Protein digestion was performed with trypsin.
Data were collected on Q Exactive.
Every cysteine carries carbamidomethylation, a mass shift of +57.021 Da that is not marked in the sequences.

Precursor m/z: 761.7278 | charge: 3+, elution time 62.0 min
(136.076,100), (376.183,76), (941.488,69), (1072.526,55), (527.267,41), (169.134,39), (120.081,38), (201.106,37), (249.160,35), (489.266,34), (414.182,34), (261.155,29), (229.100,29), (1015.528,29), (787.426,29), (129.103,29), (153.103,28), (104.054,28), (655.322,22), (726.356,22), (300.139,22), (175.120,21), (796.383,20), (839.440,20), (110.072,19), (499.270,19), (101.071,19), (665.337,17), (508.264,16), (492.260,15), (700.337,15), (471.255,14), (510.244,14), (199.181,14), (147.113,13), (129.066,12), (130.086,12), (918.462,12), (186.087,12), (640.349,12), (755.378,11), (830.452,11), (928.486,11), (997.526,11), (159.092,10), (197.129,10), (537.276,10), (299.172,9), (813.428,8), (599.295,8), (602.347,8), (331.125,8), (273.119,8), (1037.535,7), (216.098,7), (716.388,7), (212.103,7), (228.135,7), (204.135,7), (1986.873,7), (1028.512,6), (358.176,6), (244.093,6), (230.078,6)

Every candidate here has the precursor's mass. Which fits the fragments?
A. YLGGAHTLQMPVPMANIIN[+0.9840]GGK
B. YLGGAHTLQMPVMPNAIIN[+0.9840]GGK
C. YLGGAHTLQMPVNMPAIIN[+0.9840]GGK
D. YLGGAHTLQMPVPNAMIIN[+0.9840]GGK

A, namely YLGGAHTLQMPVPMANIIN[+0.9840]GGK. Matched b and y ions per candidate: 16 for A, 14 for B, 13 for C and 14 for D.

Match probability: 99%
Peaks accounted for: 101.071 Imm-Q, 104.054 Imm-M, 110.072 Imm-H, 129.066 int(GA), 129.103 y1-H2O, 130.086 y1-NH3, 136.076 Imm-Y, 147.113 y1, 169.134 int(PV-CO), 186.087 int(AN), 197.129 int(PV), 201.106 int(MP-CO), 204.135 y2, 228.135 int(NI), 229.100 int(MP), 230.078 int(N[+0.9840]GG), 249.160 a2, 261.155 y3, 299.172 int(ANI), 300.139 int(PMA), 376.183 y4, 414.182 int(PMAN), 489.266 y5, 508.264 y10 2+, 527.267 int(PMANI), 599.295 b6, 602.347 y6, 640.349 int(PMANII), 700.337 b7, 716.388 y7, 787.426 y8, 813.428 b8, 918.462 y9, 941.488 b9, 1015.528 y10, 1072.526 b10